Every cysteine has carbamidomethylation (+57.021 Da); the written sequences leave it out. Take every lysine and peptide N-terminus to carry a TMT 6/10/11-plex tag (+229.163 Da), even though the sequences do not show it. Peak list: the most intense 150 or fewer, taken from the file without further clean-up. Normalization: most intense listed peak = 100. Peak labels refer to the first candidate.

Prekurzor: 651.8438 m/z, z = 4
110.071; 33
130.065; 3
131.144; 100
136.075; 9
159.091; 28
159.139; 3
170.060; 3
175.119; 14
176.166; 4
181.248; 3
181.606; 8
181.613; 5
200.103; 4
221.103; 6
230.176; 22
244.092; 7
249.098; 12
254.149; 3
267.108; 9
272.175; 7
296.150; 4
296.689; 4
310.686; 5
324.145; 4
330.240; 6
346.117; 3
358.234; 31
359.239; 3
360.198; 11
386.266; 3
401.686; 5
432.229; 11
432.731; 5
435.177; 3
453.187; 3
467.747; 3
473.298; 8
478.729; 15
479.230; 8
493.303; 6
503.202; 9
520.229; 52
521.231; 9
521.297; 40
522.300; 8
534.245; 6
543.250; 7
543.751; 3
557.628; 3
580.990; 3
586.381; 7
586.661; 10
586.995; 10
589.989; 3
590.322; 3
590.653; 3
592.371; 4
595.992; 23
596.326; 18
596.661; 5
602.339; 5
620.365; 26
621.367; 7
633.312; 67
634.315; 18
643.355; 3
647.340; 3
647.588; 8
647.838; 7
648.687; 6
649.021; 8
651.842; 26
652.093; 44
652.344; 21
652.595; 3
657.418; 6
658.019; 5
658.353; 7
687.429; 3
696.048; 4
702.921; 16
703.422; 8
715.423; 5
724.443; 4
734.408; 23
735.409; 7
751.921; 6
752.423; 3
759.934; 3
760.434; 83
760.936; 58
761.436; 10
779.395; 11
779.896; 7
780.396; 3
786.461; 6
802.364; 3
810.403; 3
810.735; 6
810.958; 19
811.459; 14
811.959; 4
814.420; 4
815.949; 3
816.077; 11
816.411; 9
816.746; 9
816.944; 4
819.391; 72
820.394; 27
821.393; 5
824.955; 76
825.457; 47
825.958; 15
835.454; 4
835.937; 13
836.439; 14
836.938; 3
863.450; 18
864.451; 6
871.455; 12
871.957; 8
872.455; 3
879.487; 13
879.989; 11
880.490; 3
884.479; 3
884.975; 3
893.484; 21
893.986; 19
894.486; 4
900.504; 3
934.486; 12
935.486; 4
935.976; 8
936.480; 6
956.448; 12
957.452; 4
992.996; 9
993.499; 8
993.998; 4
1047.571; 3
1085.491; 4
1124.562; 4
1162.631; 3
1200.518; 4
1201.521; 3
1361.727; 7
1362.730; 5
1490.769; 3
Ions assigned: y1 +R 175.119 | y3 +GQ 360.198 | y4 +C 520.229 | y5 +I 633.312 | y6 +W 819.391 | y7 +H 956.448 | y7^2+ 478.729 | y8 +E 1085.491 | y8^2+ 543.250 | y9 +D 1200.518 | y10^2+ +K 779.395 | y11^2+ +L 835.937 | y11^3+ 557.628 | y12^2+ +A 871.455 | y13^2+ +E 935.976 | y14^2+ +N 992.996 | b1 +Q 358.234 | b2 +Y 521.297 | b3 +V 620.365 | b4 +N 734.408 | b5 +E 863.450 | b6 +A 934.486 | b7 +L 1047.571 | b8^2+ +K 702.921 | b9^2+ +D 760.434 | b10^2+ +E 824.955 | b11^2+ +H 893.484 | b11^3+ 595.992 | b12^3+ +W 658.019 | b16^3+ 810.735 | y4-NH3 503.202 | y6-NH3 802.364 | y6-NH3^2+ 401.686 | y8-H2O^2+ 534.245 | b3-H2O 602.339 | b9-NH3^2+ 751.921 | b10-H2O^2+ 815.949 | b11-H2O^2+ 884.479 | b11-NH3^2+ 884.975 | a1 330.240 | a2 493.303 | a3 592.371 | a5 835.454 | parent-H2O^4+ 647.340 | parent-NH3^4+ 647.588 | parent^4+ 651.842 | NE internal 244.092 | EH-H2O internal 249.098 | EH internal 267.108 | HW-CO internal 296.150 | HW internal 324.145 | CGQ internal 346.117 | EHW-H2O internal 435.177 | EHW internal 453.187 | LKD internal 586.381 | ALKD internal 657.418 | LKDE internal 715.423 | H immonium 110.071 | Y immonium 136.075 | W immonium 159.091 | tag reporter 131.144 | b1 isotope 359.239 | y7^2+ isotope 479.230 | y4 isotope 521.231 | b2 isotope 522.300 | y8^2+ isotope 543.751 | b11^3+ isotope 596.326 | b11^3+ 2nd isotope 596.661 | b3 isotope 621.367 | y5 isotope 634.315 | parent-NH3^4+ isotope 647.838 | parent^4+ isotope 652.093 | parent^4+ 2nd isotope 652.344 | parent^4+ 3rd isotope 652.595 | b12^3+ isotope 658.353 | b8^2+ isotope 703.422 | b4 isotope 735.409 | b9-NH3^2+ isotope 752.423 | b9^2+ isotope 760.936 | b9^2+ 2nd isotope 761.436 | y10^2+ isotope 779.896 | y10^2+ 2nd isotope 780.396 | y6 isotope 820.394 | y6 2nd isotope 821.393 | b10^2+ isotope 825.457 | b10^2+ 2nd isotope 825.958 | y11^2+ isotope 836.439 | y11^2+ 2nd isotope 836.938 | b5 isotope 864.451 | y12^2+ isotope 871.957 | y12^2+ 2nd isotope 872.455 | b11^2+ isotope 893.986 | b11^2+ 2nd isotope 894.486 | b6 isotope 935.486 | y13^2+ isotope 936.480 | y7 isotope 957.452 | y14^2+ isotope 993.499 | y14^2+ 2nd isotope 993.998 | y9 isotope 1201.521
Proposed sequence: QYVNEALKDEHWICGQR - very strong
Modifications: only the fixed ones
Chemical formula: C109[13C]8H180N30[15N]2O33S
Precursor error: +5.4 ppm
Matched intensity: 83%
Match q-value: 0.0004
Protein match: Glutathione S-transferase GstA (gstA, P0A9D3)
Protein positions: 134-150
Precursor neutral mass: 2603.346 Da
Stretches of unproven order: G15-Q16

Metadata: The sample analysed here came from Escherichia coli. Peptides were produced with trypsin as the protease. Recorded with HCD fragmentation (instrument: Orbitrap Fusion).